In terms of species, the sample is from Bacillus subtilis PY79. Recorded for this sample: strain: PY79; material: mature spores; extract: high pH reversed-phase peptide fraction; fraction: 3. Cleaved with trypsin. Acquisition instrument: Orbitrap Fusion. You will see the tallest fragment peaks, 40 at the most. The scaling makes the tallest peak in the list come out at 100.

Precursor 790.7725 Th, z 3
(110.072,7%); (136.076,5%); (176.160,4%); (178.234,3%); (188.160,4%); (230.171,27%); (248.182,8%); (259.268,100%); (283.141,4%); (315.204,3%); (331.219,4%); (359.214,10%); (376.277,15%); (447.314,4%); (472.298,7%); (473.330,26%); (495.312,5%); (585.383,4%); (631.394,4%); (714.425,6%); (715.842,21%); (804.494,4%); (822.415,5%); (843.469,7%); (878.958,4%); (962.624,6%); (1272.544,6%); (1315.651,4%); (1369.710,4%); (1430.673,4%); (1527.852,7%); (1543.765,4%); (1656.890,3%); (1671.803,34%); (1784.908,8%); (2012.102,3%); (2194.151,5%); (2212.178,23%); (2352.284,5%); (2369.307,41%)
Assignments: y1 +K[TMT6plex] 376.28, y2 +P 473.33, y11 1527.85, y12 +E 1656.89, y15 +LLE 2012.10, b1 +[TMT6plex]-E 359.21, b2 +L 472.30, b3 +L 585.38, b4 +E 714.43, b5 +E 843.47, b10 1430.67, b10^2+ 715.84, b11 +I 1543.77, b13 +QI 1784.91, a1 331.22, Imm-H 110.07, whole tag 230.17
Peptide: [TMT6plex]-ELLEEHNAQDIQIIPK[TMT6plex] plus a sodium ion in place of a proton (+21.982 Da), site not determined (0.90)
Precursor neutral mass: 2369.296 Da